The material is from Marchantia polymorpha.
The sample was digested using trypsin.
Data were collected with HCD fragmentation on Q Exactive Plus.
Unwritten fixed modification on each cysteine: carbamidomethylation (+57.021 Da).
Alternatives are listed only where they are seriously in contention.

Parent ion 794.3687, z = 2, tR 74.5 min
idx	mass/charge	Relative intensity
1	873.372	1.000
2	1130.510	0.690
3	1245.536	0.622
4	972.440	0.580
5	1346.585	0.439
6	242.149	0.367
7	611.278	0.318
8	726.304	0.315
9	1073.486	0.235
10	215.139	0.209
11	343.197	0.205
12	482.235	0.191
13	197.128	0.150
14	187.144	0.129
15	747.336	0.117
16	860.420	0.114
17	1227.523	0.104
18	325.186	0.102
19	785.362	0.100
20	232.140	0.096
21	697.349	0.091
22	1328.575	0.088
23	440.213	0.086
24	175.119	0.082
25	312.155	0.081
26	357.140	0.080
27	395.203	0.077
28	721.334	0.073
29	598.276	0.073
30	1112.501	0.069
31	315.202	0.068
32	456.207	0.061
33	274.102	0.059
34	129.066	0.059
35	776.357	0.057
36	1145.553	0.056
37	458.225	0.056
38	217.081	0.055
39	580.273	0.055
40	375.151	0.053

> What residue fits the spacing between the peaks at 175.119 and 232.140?
The step is 57.021; glycine (G) has residue mass 57.021 and matches it.

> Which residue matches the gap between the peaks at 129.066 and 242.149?
Subtraction gives 113.083, which matches the residue mass of leucine or isoleucine (L/I) (113.084).

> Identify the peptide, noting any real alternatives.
{"GALTDGTVFDESYGR": 0.99}

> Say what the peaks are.
129.066 b2, 175.119 y1, 187.144 int LT-CO, 197.128 int LT-H2O, 215.139 int LT, 217.081 int TD, 232.140 y2, 242.149 b3, 274.102 int TDG, 315.202 a4, 325.186 b4-H2O, 343.197 b4, 375.151 int TDGT, 395.203 y3, 440.213 b5-H2O, 458.225 b5, 482.235 y4, 611.278 y5, 697.349 b8-H2O, 721.334 y13-H2O++, 726.304 y6, 785.362 p-H2O++, 873.372 y7, 972.440 y8, 1073.486 y9, 1112.501 y10-H2O, 1130.510 y10, 1227.523 y11-H2O, 1245.536 y11, 1328.575 y12-H2O, 1346.585 y12

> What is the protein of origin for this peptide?
peptidylprolyl isomerase (Mp_3g00760, A0AAF6AVZ9), residues 64 to 78.